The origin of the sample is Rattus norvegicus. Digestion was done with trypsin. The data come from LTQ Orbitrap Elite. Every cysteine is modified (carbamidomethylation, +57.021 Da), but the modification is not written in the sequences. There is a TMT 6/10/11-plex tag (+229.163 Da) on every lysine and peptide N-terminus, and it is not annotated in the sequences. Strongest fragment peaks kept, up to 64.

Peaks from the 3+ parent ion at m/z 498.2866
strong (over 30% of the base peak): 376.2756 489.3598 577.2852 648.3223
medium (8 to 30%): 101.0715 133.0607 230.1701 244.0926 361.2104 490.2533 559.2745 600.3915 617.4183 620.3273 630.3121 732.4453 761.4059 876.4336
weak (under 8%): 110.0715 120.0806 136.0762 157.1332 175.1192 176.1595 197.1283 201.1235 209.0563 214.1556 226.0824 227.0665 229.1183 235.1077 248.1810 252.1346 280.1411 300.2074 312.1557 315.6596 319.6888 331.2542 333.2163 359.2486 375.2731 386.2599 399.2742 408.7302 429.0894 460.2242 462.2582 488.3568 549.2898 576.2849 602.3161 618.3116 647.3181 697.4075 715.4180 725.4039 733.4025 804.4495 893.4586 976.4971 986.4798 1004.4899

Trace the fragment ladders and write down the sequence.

Neutral mass 1491.838 Da (precursor m/z 498.2866, 3+).

The y ions, taken from the C-terminus, build up from water plus a proton (19.018):
y1 376.2756: +357.2578 = K(+229.16)
y2 489.3598: +113.0842 = L/I
y3 617.4183: +128.0585 = Q
y4 732.4453: +115.0270 = D
From the last y ion to the intact peptide (MH+): 760.40 = an open gap

b series (read from the N-terminus; start 1.007, a proton):
b1 361.2104: +360.2031 = M with the terminal +229.16
b2 490.2533: +129.0429 = E
b3 577.2852: +87.0319 = S
b4 648.3223: +71.0371 = A
b5 761.4059: +113.0836 = L/I
b6 876.4336: +115.0277 = D
b7 1004.4899: +128.0563 = Q
Taking water and the last b ion from MH+ leaves 470.34 = a gap that fits K(+229.16) + L/I (order open)

Record: peptide MESALDQLK, matched; mass 1491.837 Da, calculated. The mass differences alone cannot distinguish L from I.

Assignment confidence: secure
Fragment matches:
| m/z | ion |
|---|---|
| 376.2756 | y1 |
| 489.3598 | y2 |
| 617.4183 | y3 |
| 732.4453 | y4 |
| 361.2104 | b1 |
| 490.2533 | b2 |
| 577.2852 | b3 |
| 648.3223 | b4 |
| 761.4059 | b5 |
| 876.4336 | b6 |
| 1004.4899 | b7 |
| 359.2486 | y1-NH3 |
| 600.3915 | y3-NH3 |
| 715.4180 | y4-NH3 |
| 559.2745 | b3-H2O |
| 630.3121 | b4-H2O |
| 986.4798 | b7-H2O |
| 333.2163 | a1 |
| 462.2582 | a2 |
| 549.2898 | a3 |
| 620.3273 | a4 |
| 976.4971 | a7 |
| 201.1235 | internal-LD-CO |
| 229.1183 | internal-LD |
| 244.0926 | internal-DQ |
| 101.0715 | immonium Q |
| 230.1701 | tag ion |